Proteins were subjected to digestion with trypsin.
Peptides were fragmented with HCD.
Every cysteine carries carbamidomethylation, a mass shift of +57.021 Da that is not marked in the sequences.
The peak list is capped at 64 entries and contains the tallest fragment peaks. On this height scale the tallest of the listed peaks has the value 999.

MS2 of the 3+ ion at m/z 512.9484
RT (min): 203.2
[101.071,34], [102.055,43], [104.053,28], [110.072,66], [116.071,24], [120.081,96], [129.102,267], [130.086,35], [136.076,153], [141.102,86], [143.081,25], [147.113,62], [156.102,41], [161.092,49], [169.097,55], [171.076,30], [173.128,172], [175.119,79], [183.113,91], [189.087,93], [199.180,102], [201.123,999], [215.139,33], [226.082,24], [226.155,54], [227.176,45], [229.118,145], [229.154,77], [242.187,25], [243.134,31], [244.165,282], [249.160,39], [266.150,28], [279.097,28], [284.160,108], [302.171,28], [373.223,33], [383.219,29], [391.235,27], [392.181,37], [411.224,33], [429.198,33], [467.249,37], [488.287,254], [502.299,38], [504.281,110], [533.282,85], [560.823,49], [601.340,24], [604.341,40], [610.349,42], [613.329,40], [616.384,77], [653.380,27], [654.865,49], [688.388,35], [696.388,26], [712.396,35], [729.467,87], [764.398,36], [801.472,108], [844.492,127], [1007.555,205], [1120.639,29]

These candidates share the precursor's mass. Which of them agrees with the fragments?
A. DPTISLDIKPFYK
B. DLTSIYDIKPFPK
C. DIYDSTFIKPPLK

Candidate B, DLTSIYDIKPFPK.

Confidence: 0.99
Labelled peaks: {"147.11": "y1", "244.17": "y2", "391.24": "y3", "488.29": "y4", "616.38": "y5", "729.47": "y6", "844.49": "y7", "1007.56": "y8", "504.28": "y8(2+)", "1120.64": "y9", "560.82": "y9(2+)", "604.34": "y10(2+)", "654.87": "y11(2+)", "229.12": "b2", "129.10": "y1-H2O", "130.09": "y1-NH3", "226.16": "y2-H2O", "373.22": "y3-H2O", "201.12": "a2", "302.17": "a3", "161.09": "internal-TS-CO", "171.08": "internal-TS-H2O", "189.09": "internal-TS", "215.14": "internal-LT", "242.19": "internal-IK", "279.10": "internal-YD", "392.18": "internal-IYD", "120.08": "imm(F)", "136.08": "imm(Y)"}